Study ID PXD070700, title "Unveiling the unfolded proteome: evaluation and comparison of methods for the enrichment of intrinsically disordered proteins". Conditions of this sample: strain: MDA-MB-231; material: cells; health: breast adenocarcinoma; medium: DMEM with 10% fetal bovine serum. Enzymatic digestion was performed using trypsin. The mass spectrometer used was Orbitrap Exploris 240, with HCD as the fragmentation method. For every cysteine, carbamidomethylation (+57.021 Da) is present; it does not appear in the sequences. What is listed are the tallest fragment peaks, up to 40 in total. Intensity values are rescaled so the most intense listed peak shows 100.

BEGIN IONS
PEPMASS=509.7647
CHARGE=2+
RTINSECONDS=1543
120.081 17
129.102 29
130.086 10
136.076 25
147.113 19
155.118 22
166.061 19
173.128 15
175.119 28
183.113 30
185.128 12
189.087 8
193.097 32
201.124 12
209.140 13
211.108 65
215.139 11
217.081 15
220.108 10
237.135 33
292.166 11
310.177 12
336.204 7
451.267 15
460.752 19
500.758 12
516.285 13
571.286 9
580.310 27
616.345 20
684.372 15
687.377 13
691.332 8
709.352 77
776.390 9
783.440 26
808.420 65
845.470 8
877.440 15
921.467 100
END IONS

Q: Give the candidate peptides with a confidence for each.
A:
1. LELSHEYK, strong, 95%

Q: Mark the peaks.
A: [(147.113, "y_1+"), (310.177, "y_2+"), (776.390, "y_6+"), (580.310, "b_5+"), (709.352, "b_6+"), (129.102, "y_1-H2O+"), (130.086, "y_1-NH3+"), (292.166, "y_2-H2O+"), (215.139, "a_2+"), (500.758, "parent-H2O++"), (136.076, "imm. Y")]
Probable second peptide in the scan: VHVIFNYK, 2+, precursor 510.29. Ions: b_2+ 237.135, b_3+ 336.204, y_4+ 571.286, y_5+ 684.372, y_6+ 783.440